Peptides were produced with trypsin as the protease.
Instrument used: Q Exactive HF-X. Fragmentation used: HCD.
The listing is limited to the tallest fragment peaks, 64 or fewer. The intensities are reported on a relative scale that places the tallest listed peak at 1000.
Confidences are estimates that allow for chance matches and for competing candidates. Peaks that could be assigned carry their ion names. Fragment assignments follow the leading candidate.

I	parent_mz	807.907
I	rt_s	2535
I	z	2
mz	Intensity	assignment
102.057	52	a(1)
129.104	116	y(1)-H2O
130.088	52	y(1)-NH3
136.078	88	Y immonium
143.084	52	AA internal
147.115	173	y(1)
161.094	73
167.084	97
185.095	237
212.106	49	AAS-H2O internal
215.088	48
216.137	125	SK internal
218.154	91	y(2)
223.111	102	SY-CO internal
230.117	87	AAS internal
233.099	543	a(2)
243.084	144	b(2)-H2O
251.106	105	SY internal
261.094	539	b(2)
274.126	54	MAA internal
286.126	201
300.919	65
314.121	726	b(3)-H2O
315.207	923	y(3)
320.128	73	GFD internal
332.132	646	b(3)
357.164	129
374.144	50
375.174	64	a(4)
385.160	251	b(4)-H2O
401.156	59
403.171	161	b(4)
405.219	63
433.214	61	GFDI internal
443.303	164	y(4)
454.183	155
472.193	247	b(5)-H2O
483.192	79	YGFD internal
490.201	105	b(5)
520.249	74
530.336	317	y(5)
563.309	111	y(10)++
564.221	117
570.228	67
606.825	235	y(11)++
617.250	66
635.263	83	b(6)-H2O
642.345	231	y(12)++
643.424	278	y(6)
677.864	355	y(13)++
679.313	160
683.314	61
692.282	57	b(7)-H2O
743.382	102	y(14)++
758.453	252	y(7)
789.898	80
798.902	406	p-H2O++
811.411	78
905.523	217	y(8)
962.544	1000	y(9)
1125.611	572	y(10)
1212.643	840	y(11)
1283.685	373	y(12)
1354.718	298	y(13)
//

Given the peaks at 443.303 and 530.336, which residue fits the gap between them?
The match is serine (S): gap 87.033, residue mass 87.032.

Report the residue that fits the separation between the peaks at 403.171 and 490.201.
Gap: 87.030 | Match: serine (S) | Residue mass: 87.032

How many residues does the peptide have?
15 residues.

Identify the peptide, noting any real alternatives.
  EMAASYGFDISKPAK [0.99]

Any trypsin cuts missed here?
It has none.

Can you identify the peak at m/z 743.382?
At m/z 743.382 the ion is y(14)++, which denotes the last 14 residues (MAASYGFDISKPAK), charge 2+.

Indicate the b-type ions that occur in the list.
b2, b3, b4 and b5.

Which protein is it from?
Formate acetyltransferase (pflB, A0AAW8RFT6, Carnobacterium divergens), residues 224 to 238.